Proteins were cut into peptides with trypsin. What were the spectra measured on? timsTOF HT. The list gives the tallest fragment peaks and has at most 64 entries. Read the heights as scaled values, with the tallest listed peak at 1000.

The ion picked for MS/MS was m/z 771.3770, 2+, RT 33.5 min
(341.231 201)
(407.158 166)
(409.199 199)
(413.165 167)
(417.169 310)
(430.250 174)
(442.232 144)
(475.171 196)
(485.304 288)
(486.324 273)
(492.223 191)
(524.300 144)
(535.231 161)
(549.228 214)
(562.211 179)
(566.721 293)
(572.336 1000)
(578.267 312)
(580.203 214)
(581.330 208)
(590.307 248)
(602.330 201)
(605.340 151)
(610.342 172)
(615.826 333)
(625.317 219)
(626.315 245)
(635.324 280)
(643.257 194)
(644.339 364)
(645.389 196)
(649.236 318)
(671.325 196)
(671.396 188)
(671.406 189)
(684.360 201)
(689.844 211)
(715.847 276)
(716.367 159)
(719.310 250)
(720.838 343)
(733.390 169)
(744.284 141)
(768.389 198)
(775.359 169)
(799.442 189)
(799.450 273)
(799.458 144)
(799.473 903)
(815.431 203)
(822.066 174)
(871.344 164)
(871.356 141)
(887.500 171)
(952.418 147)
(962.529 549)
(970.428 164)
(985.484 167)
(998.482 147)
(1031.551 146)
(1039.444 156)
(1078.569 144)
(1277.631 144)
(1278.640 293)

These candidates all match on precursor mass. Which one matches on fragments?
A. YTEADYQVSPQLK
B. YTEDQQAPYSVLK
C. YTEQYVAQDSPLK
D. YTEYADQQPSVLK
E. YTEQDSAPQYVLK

Final answer: A, YTEADYQVSPQLK. Match counts for b and y ions: 9 for A, 2 for B, 2 for C, 5 for D and 2 for E.

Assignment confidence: 99%
Labelled peaks: y4 485.30, y5 572.34, y6 671.41, y7 799.47, y8 962.53, y11 1277.63, y12(2+) 689.84, b7 871.34, b8 970.43, b5-H2O 562.21, b9-H2O 1039.44, internal DYQ 407.16